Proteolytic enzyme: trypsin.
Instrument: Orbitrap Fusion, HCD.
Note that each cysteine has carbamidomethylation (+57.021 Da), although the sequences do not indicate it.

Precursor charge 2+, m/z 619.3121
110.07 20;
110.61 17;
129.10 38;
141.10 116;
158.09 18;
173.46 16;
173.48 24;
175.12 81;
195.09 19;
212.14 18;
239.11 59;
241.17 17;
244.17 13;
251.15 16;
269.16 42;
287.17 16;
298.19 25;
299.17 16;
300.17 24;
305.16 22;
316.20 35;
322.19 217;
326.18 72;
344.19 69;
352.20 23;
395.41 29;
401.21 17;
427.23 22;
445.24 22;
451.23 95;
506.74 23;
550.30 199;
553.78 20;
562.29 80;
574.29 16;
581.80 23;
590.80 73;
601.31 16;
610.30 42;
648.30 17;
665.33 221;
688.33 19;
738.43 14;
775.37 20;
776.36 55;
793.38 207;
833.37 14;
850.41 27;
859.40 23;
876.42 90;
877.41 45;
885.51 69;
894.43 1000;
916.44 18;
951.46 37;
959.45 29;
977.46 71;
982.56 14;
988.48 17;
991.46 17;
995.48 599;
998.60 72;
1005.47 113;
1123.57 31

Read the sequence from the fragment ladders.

Converting the precursor at m/z 619.3121 (2+) to neutral mass gives 1236.610 Da.

y series read C-terminus first; origin at water plus a proton (19.018):
y1 175.12: +156.10 = R
y2 322.19: +147.07 = F
y3 451.23: +129.04 = E
y4 550.30: +99.07 = V
y5 665.33: +115.03 = D
y6 793.38: +128.05 = Q
y7 894.43: +101.05 = T
y8 995.48: +101.05 = T
From the last y ion to the intact peptide (MH+): 242.14 = maybe E + L/I, or K + N; order not shown

b ladder, read from the N-terminal end, beginning with a proton (1.007):
b? 344.19: +343.18 = an unassigned stretch
b? 445.24: +101.05 = T
b? 688.33: +243.09 = maybe D + Q, or E + N, or G + W; order not shown
b? 916.44: +228.11 = maybe D + L/I, or E + V, or M + P; order not shown
What remains between the final b ion and the whole peptide (MH+, less water)? 303.17 = maybe F + R; order not shown

Combined: [242.14 Da]TTQDVEFR. These steps give only the mass of each gap.

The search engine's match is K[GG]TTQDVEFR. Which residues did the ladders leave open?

242.14 = K[GG] (calculated 242.138)
The whole peptide comes to 1236.610 Da, against 1236.610 measured.

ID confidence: 0.99
Explained peaks: y1-NH3+ (158.09); y1+ (175.12); y2-NH3+ (305.16); a2+ (316.20); y2+ (322.19); b2-H2O+ (326.18); b2+ (344.19); b3-H2O+ (427.23); b3+ (445.24); y3+ (451.23); y4+ (550.30); precursor-H2O++ (610.30); y5-NH3+ (648.30); y5+ (665.33); b5+ (688.33); y6-H2O+ (775.37); y6-NH3+ (776.36); y6+ (793.38); y7-H2O+ (876.42); y7-NH3+ (877.41); y7+ (894.43); b7+ (916.44); y8-H2O+ (977.46); y8+ (995.48)